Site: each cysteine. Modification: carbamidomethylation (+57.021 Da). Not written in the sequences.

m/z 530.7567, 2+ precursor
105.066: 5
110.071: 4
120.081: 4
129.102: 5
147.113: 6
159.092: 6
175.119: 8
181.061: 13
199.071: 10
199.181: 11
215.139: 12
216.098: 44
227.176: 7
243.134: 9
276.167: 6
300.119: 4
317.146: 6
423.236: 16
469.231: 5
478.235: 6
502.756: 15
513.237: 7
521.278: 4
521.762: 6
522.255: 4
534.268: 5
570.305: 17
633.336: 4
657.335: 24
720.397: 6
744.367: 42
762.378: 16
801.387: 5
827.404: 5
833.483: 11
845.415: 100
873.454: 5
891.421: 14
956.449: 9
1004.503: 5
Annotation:
175.12,y1
276.17,y2
423.24,y3
570.31,y4
657.34,y5
744.37,y6
845.42,y7
216.10,b2
317.15,b3
827.40,y7-H2O
956.45,y8-NH3
478.24,y8-H2O²⁺
199.07,b2-NH3
300.12,b3-NH3
120.08,F immonium
Call: SQTSSFFTR [near certain, 99%]
Modifications: none; Calculated mass: 1059.4985 Da; Precursor mass error: +0.3 ppm; Intensity explained: 62%; Measured neutral mass: 1059.499 Da; Stretches of unproven order: S1-Q2

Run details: Sample conditions: run type: standard. Fragmentation: HCD. Origin: chemical peptide synthesis.